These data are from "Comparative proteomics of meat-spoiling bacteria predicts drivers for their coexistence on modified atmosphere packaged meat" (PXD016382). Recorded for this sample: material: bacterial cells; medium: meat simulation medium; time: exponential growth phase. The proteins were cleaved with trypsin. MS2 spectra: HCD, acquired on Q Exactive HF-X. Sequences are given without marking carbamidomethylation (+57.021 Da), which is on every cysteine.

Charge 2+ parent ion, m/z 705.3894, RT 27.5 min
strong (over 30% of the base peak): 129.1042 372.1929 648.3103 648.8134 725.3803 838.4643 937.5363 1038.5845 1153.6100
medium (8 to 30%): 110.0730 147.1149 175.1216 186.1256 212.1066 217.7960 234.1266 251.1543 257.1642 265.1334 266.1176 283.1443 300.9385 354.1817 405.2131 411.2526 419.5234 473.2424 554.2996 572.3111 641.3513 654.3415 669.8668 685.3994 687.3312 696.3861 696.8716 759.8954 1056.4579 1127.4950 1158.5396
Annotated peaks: 175.12 [y1 +R], 411.25 [y3 +HV], 654.34 [y5 +NE], 725.38 [y6 +A], 838.46 [y7 +L], 937.54 [y8 +V], 1038.58 [y9 +T], 1153.61 [y10 +D], 669.87 [y12²⁺ +GK], 257.16 [b3 +AGK], 372.19 [b4 +D], 473.24 [b5 +T], 572.31 [b6 +V], 685.40 [b7 +L], 354.18 [b4-H2O], 554.30 [b6-H2O], 696.39 [parent-H2O²⁺], 696.87 [parent-NH3²⁺], 186.13 [internal-GK], 110.07 [imm(H)]
Proposed peptide: AGKDTVLANEHVR (confidence 99%)
Calculated mass: 1408.7423 Da
Intensity explained: 59%
Bond coverage: 9 of 12
Protein match: Peptide ABC transporter substrate-binding protein (oppA, A0A1D2KMJ9)